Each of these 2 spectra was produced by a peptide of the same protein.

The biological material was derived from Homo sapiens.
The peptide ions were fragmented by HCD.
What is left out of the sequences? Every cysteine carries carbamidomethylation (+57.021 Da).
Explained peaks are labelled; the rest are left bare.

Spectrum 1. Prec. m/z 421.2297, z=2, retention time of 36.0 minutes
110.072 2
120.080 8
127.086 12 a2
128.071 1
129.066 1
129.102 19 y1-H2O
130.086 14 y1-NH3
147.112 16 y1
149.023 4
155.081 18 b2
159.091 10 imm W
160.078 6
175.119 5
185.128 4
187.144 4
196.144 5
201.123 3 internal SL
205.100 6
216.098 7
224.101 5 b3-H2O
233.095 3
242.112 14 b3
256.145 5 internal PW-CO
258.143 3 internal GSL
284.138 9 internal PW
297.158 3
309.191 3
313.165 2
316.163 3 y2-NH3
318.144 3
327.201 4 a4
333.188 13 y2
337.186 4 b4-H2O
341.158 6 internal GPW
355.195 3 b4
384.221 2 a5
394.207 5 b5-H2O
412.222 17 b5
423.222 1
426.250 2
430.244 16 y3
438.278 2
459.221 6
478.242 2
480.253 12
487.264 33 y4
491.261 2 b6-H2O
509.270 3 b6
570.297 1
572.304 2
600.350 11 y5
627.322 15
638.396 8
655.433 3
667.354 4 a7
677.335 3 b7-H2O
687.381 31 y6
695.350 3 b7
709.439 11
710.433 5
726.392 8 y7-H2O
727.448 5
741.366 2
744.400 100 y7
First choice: PGSLGPWK
Certainty: 0.99
Alternative assignments: none

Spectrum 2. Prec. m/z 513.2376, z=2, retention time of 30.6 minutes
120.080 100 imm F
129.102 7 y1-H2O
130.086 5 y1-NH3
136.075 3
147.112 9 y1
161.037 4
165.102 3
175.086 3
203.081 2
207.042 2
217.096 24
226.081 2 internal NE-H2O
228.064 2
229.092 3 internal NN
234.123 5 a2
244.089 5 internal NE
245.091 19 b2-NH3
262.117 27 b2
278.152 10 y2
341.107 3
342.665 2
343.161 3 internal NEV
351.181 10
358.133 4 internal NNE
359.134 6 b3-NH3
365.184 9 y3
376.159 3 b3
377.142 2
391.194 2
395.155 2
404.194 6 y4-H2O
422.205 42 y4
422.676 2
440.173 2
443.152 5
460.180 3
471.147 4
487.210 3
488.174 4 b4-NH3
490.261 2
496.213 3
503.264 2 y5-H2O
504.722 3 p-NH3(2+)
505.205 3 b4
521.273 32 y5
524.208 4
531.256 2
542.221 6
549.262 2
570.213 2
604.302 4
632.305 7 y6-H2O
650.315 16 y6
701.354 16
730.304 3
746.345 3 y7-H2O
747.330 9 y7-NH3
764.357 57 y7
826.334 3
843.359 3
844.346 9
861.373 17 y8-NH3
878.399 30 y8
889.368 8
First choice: FNNEVGSMK
Certainty: 0.99
Alternative assignments: none

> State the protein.
Beta-crystallin A3 (CRYBA1, P05813).

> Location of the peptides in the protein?
PGSLGPWK (25-32), FNNEVGSMK (154-162).

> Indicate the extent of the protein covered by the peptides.
Residue count: 17 covered of 215 total (8%).